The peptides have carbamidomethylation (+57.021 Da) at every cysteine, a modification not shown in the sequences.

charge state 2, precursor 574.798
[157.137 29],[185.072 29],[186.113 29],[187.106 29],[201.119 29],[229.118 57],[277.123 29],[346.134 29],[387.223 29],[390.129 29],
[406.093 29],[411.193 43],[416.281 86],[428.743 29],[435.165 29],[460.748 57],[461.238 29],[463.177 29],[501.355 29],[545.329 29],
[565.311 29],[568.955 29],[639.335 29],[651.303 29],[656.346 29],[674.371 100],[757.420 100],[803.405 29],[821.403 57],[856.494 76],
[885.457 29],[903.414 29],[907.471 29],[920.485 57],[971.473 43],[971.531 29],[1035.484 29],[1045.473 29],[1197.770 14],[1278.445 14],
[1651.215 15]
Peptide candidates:
- LDVM(ox)EELGVK, 99%
Elemental formula: C49H85N11O18S
Calculated mass: 1147.5795 Da
Matched intensity: 37%
Bond coverage: 7 of 9
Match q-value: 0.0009
Termini: one end was not made by the enzyme
Residues the ladder does not order: L7-G8, V9-K10
Ions assigned: 416.281: y4 | 545.329: y5 +E | 674.371: y6 +E | 821.403: y7 +M(ox) | 920.485: y8 +V | 460.748: y8^2+ | 1035.484: y9 +D | 229.118: b2 +LD | 903.414: b8 | 803.405: y7-H2O | 428.743: y8-CH4SO^2+

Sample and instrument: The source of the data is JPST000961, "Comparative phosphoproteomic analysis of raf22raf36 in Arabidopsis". The sample comes from Arabidopsis thaliana. The proteins were cleaved with trypsin. Mass spectrometer used: TripleTOF 5600.